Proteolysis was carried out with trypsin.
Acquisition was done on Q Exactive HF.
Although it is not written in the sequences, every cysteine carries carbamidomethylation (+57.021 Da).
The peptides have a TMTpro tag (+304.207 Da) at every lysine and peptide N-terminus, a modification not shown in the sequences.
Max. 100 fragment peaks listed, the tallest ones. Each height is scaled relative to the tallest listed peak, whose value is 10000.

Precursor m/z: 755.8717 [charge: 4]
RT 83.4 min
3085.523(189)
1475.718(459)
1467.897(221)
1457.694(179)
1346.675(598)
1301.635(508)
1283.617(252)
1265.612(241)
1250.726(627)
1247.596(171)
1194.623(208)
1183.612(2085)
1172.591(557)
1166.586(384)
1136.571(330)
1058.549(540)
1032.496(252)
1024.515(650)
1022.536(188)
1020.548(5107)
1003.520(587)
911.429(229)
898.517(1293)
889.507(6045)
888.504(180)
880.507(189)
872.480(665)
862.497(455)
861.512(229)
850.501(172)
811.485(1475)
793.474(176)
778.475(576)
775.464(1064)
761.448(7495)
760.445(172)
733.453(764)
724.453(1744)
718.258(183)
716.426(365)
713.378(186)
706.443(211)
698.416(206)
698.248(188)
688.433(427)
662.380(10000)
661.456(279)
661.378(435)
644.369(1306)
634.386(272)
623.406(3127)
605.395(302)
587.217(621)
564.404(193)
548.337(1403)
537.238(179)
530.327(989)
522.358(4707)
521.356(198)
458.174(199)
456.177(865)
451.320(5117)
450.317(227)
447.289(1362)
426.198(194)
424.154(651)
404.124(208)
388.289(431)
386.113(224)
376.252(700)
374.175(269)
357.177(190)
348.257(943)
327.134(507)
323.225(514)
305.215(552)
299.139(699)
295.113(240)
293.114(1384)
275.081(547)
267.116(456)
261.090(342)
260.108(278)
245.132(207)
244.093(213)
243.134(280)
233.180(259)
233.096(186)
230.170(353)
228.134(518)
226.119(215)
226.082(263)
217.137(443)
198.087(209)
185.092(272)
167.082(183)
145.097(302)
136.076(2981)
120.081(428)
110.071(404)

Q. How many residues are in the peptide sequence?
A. Residues: 21.

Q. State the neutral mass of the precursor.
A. It comes to 3019.458 Da, via (m/z − 1.00728) × 4.

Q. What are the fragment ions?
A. y1 +K at 451.320, y2 +A at 522.358, y3 +T at 623.406, y4 +T at 724.453, y5 +S at 811.485, y6 +S at 898.517, y7 +C at 1058.549, y8 +N at 1172.591, y9 +E at 1301.635, b1 +A at 376.252, b2 +A at 447.289, b3 +T at 548.337, b4 +N at 662.380, b5 +V at 761.448, b6 +Q at 889.507, b7 +M at 1020.548, b8 +Y at 1183.612, b9 +Y at 1346.675, b10 +E at 1475.718, y3-H2O at 605.395, y4-H2O at 706.443, y5-H2O at 793.474, y6-H2O at 880.507, y9-H2O at 1283.617, b3-H2O at 530.327, b4-H2O at 644.369, b6-NH3 at 872.480, b7-NH3 at 1003.520, b8-NH3 at 1166.586, b10-H2O at 1457.694, a1 at 348.257, a4 at 634.386, a5 at 733.453, a6 at 861.512, int(MI-CO) at 217.137, int(EN-H2O) at 226.082, int(VQ) at 228.134, int(EM-CO) at 233.096, int(IE) at 243.134, int(EN) at 244.093, int(MI) at 245.132, int(QM) at 260.108, int(EM) at 261.090, int(MY-CO) at 267.116, int(NC) at 275.081, int(YE) at 293.114, int(MY) at 295.113, int(YY-CO) at 299.139, int(YY) at 327.134, int(IEN) at 357.177, int(EMI) at 374.175, int(ENC-H2O) at 386.113, int(ENC) at 404.124, int(YEM) at 424.154, int(YYE) at 456.177, int(MYY) at 458.174, int(YEMI) at 537.238, int(MYYE) at 587.217, Imm-Y at 136.076, intact tag at 305.215

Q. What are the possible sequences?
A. AATNVQMYYEMIENCSSTTAK
Estimated confidence: 0.99
Could also be: none in contention